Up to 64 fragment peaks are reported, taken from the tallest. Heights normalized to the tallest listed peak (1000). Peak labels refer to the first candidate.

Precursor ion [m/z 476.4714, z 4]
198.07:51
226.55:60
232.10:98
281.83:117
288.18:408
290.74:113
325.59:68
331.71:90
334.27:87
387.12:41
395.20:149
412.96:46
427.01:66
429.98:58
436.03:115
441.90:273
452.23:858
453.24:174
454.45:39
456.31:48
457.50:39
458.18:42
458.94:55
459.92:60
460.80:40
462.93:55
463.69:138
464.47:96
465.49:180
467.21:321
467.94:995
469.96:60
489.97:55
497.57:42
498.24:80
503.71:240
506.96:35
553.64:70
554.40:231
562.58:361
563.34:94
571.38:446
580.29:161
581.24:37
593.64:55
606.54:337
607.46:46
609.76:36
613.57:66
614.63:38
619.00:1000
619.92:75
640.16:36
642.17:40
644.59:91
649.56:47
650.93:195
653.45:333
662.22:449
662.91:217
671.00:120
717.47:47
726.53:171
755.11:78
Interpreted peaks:
232.10  y2+ +GR
395.20  y3+ +Y
452.23  y4+ +G
580.29  y5+ +Q
290.74  y5++
334.27  y6++ +S
463.69  y8++ +EE
571.38  y10++ +SE
606.54  b5+
554.40  b9++
619.00  b10++ +E
662.22  b11++ +S
726.53  b12++ +Q
503.71  b13+++ +G
653.45  b11-H2O++
453.24  y4+ iso1
581.24  y5+ iso1
607.46  b5+ iso1
Likeliest peptide: KQEYGRSEEESQGYGR 99%
Precursor error: +3.2 ppm
Intensity explained: 49%
Bond coverage: 9 of 15
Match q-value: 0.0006
Protein: Uncharacterized protein (KIW84_011824, A0A9D5BFW8)
Residues whose order the peaks leave open: K1-G5, S7-E8, G15-R16

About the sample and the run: The analysed material came from Lathyrus oleraceus. Sample details: strain: k-3358 (low responsive); material: root; treatment: Rhizobium leguminosarum bv. viciae RCAM 1026 + arbuscular mycorrhizal fungi; time: 4 weeks growth; medium: non-sterile soil. Digestion protease: trypsin. Mass spectrometer: LTQ Orbitrap. Fragmentation method: CID. Fragment m/z values are accurate only to about 0.5.